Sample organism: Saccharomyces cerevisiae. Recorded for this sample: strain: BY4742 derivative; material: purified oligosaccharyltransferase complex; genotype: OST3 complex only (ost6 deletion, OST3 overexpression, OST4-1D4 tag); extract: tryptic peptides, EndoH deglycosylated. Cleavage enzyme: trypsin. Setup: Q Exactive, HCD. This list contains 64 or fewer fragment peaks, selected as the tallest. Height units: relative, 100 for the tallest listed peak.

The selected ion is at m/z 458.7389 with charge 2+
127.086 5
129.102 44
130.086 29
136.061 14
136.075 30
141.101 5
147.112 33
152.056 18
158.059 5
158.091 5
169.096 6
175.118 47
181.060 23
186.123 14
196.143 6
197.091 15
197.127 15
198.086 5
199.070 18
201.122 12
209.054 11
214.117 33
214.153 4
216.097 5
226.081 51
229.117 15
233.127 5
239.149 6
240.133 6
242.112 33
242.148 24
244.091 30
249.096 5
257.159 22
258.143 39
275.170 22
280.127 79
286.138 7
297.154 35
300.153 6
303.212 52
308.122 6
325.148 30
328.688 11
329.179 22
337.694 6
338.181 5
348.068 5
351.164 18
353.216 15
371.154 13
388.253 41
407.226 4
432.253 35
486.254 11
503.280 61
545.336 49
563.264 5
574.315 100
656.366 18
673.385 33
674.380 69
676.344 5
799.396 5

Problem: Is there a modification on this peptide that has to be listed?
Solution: No modifications to list.

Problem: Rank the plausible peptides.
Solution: ENVADLQK (0.99)

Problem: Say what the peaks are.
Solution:
y_1-H2O	129.10
y_1-NH3	130.09
y_1	147.11
a_2	216.10
b_2-H2O	226.08
b_2	244.09
y_2-H2O	257.16
y_2-NH3	258.14
y_2	275.17
int VAD	286.14
int ADL	300.15
b_3-H2O	325.15
y_3	388.25
y_4-NH3	486.25
y_4	503.28
y_5	574.32
y_6	673.39